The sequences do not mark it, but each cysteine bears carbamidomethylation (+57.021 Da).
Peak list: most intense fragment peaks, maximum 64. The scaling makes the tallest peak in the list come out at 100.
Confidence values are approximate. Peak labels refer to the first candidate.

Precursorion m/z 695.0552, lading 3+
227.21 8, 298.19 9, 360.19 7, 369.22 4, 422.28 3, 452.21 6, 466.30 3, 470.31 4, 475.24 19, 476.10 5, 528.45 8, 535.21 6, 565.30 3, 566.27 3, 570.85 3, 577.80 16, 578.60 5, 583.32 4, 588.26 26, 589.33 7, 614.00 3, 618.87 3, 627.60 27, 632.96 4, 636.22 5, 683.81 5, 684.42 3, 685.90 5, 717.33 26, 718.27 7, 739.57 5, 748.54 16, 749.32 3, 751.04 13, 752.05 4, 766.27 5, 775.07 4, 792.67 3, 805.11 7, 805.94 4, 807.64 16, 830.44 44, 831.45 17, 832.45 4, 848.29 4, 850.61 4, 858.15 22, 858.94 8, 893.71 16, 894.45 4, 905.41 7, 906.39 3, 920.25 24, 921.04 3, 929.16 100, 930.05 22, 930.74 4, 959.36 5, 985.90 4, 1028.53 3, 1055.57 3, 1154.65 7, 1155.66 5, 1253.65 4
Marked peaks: y3 +NAR 360.19 | y4 +D 475.24 | y5 +I 588.26 | y6 +E 717.33 | y7 +L 830.44 | y9 +VV 1028.53 | y13++ 751.04 | y14++ +I 807.64 | y15++ +T 858.15 | y16++ +A 893.71 | y17++ +A 929.16 | b2 +IL 227.21 | b3 +A 298.19 | b4 +A 369.22 | b5 +T 470.31 | b6 +I 583.32 | b10 1055.57 | b10++ 528.45 | b11 +V 1154.65 | b11++ 577.80 | b12++ +V 627.60 | b14++ +LE 748.54 | b15++ +I 805.11 | y4 iso1 476.10 | y5 iso1 589.33 | y6 iso1 718.27 | y7 iso1 831.45 | b11 iso1 1155.66
Sequence: ILAATIDNSRVVLEIDNAR
Probability correct: 99%
PTMs: none; Formula: C89H155N27O30; Theoretical neutral mass: 2082.1433 Da; Backbone bonds with an ion: 12 of 18; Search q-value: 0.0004; Protein match: Keratin, type I cytoskeletal 15 (Krt15, Q61414); Organism: Mus musculus

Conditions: The sample was prepared from Mus musculus. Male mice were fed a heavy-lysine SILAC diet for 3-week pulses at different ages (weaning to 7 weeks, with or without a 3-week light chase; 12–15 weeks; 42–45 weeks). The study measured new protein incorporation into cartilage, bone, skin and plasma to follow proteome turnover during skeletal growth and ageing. Sample details: treatment: pulsed SILAC heavy lysine diet. Digested with trypsin. Fragmentation was done with CID. Expect fragment mass errors of up to 0.5 m/z.